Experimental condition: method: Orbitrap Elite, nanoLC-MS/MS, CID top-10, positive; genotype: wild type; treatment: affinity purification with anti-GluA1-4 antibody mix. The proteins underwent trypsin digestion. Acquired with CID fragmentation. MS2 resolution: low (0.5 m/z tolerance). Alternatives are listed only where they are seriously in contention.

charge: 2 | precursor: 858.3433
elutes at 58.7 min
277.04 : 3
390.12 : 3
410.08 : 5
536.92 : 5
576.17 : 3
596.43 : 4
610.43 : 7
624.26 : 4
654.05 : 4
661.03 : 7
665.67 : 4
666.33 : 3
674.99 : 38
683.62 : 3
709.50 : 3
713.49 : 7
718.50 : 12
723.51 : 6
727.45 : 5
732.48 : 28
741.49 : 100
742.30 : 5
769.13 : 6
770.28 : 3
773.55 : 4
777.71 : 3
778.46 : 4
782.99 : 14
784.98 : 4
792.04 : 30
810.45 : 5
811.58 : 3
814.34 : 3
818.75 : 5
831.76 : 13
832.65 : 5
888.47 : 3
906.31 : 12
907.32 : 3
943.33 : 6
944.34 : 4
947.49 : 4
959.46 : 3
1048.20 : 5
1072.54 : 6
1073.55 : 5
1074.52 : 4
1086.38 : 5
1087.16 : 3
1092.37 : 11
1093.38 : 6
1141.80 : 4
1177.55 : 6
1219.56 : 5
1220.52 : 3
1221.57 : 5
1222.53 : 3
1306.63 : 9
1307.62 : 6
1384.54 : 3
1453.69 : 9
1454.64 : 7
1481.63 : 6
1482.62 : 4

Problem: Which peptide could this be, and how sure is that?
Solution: FSPYEWHTEEFED
ID confidence: very strong, 99%

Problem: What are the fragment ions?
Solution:
410.08 y3 +FED
906.31 y7
1092.37 y8 +W
1221.57 y9 +E
1384.54 y10 +Y
1481.63 y11 +P
741.49 y11^2
784.98 y12^2 +S
624.26 b5
810.45 b6 +W
947.49 b7 +H
1177.55 b9 +TE
1306.63 b10 +E
1453.69 b11 +F
792.04 b12^2 +E
888.47 y7-H2O
732.48 y11-H2O^2
718.50 b11-H2O^2
782.99 b12-H2O^2
596.43 a5
811.58 b6 M+1
907.32 y7 M+1
1093.38 y8 M+1
1222.53 y9 M+1
1307.62 b10 M+1
1454.64 b11 M+1
1482.62 y11 M+1